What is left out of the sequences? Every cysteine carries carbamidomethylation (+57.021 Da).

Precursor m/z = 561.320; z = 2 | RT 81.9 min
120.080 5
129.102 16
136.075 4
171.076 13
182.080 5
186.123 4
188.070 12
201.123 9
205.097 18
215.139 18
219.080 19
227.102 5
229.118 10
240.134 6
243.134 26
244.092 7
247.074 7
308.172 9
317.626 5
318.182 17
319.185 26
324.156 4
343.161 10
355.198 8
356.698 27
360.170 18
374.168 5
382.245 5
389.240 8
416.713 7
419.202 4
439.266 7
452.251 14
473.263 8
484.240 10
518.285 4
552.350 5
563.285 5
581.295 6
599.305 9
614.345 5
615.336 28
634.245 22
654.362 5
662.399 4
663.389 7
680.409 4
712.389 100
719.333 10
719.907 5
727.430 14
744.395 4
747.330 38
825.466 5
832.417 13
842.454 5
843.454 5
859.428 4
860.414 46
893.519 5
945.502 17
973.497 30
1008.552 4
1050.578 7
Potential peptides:
* LDNVQLGHIL (99%)
Mods: none | Molecular formula: C50H84N14O15 | Bond coverage: 7 of 9 | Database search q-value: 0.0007
Peak annotations:
b(3): 343.161
b(2): 229.118
a(2): 201.123
y(4): 439.266
y(6)-17: 663.389
y(8): 893.519
y(5): 552.350
y(3): 382.245
y(6): 680.409
y(9): 1008.552
Apparently also in the isolation window: DMACRIILPPEKEL, charge 3, m/z 562.30; its peaks: b(2) 247.074, y(3) 389.240, y(4) 518.285, y(5) 615.336, b(5) 634.245, y(6) 712.389, b(6) 747.330, y(7) 825.466, b(7) 860.414, b(8) 973.497

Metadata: The sample originates from Homo sapiens. Digested with chymotrypsin. Tandem mass spectra were obtained on Orbitrap Eclipse by means of HCD fragmentation.